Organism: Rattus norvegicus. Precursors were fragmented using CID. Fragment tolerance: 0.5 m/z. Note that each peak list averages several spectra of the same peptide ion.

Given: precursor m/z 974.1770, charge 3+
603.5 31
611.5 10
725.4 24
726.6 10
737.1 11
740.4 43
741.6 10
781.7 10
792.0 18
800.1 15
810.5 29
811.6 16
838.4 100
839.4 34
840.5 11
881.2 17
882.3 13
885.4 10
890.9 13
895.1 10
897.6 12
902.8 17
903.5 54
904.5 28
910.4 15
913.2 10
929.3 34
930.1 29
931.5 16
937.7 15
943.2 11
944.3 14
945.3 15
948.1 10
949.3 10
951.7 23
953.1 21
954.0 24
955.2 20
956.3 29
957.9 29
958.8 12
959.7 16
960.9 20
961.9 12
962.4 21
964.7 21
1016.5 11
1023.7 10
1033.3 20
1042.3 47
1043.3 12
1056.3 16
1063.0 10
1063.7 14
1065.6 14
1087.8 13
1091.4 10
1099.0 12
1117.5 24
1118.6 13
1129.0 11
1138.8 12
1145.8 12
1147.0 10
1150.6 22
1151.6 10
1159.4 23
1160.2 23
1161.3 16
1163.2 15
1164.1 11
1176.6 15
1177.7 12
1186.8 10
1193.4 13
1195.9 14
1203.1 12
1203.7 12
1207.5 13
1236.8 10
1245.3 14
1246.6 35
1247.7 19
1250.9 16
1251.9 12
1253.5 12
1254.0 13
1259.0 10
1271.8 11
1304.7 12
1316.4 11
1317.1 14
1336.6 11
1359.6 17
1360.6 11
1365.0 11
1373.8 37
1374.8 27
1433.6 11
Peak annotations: 603.5 is y5, 740.4 is y6, 903.5 is y7, 1016.5 is y8, 1117.5 is y9, 1246.6 is y10, 929.3 is y15^2+, 1042.3 is y17^2+, 725.4 is b6, 838.4 is b7, 1176.6 is b10, 1304.7 is b11, 953.1 is b16^2+, 1203.1 is b20^2+, 1316.4 is b22^2+, 1373.8 is b23^2+, 726.6 is b6 13C, 741.6 is y6 13C, 839.4 is b7 13C, 904.5 is y7 13C, 1118.6 is y9 13C, 1177.7 is b10 13C, 1247.7 is y10 13C
Peptide: REEPVNIPQLQEQIETLYHSLLDR (confidence 99%)
Molecular formula: C128H206N36O42
Calculated monoisotopic mass: 2919.5090 Da
Matched intensity: 36%
Backbone bonds with an ion: 14 of 23
Stretches of unproven order: R1-N6, P8-Q9, E12-I14